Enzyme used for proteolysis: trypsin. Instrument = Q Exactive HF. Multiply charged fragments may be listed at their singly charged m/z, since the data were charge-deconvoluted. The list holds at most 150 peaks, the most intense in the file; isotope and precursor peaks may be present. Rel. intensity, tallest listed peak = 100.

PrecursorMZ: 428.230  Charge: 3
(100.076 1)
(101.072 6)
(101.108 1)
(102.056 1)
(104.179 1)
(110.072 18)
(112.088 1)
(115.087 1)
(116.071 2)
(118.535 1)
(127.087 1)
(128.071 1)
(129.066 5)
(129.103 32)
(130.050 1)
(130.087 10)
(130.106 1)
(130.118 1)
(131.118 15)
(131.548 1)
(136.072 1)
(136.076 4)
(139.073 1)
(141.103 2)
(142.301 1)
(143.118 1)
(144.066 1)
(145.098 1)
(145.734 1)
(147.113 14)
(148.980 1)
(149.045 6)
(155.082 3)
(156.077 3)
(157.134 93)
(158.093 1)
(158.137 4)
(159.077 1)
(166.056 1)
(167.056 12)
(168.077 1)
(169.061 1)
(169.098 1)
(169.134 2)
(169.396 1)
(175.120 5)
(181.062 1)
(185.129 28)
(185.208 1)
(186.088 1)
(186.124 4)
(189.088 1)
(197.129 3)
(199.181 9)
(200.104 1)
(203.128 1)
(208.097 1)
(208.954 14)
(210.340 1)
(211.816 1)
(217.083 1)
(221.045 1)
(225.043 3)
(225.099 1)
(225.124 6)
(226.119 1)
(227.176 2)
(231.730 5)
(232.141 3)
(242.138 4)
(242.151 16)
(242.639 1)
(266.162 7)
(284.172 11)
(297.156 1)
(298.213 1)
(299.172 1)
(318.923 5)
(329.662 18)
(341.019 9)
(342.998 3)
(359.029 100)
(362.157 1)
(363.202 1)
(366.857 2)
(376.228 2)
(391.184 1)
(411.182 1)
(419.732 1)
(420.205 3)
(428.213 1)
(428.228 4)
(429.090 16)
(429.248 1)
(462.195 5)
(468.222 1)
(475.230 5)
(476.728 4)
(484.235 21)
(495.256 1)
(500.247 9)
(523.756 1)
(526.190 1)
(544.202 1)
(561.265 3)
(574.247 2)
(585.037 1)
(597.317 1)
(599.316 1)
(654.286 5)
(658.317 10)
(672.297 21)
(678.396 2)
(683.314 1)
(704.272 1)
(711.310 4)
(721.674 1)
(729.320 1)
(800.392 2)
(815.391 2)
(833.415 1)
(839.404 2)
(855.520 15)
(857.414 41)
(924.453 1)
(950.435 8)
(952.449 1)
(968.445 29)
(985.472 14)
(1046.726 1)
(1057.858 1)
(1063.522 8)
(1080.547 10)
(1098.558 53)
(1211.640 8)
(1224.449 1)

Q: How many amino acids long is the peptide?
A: The peptide is 12 residues long.

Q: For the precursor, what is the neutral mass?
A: 1281.668 Da, obtained as 3 × (m/z − 1.00728).

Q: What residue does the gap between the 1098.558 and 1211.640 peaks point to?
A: Gap 113.082: leucine or isoleucine (L/I), residue mass 113.084.

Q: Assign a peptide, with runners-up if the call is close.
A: ALLQGKGDSEHK, 99%

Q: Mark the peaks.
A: [(157.134, "a2"), (1098.558, "y10"), (857.414, "y8"), (129.103, "y1-H2O"), (968.445, "y9-NH3"), (185.129, "b2"), (484.235, "y9-H2O++"), (672.297, "y6"), (110.072, "H immonium"), (242.151, "int LQ"), (147.113, "y1"), (985.472, "y9"), (284.172, "y2"), (130.087, "y1-NH3"), (1080.547, "y10-H2O"), (199.181, "int LL-CO"), (500.247, "y4"), (1211.640, "y11"), (266.162, "y2-H2O"), (101.072, "Q immonium"), (654.286, "y6-H2O"), (158.137, "a2 iso1"), (186.124, "int GK"), (428.228, "prec+++"), (420.205, "y8-H2O++"), (839.404, "y8-H2O"), (227.176, "int LL"), (366.857, "y10+++"), (800.392, "y7"), (102.056, "E immonium"), (299.172, "int LQG"), (186.088, "int QG"), (130.106, "y1-H2O iso1"), (217.083, "int SE"), (298.213, "b3"), (189.088, "int SE-CO"), (101.108, "K immonium"), (597.317, "y11-H2O++"), (158.093, "int QG-CO")]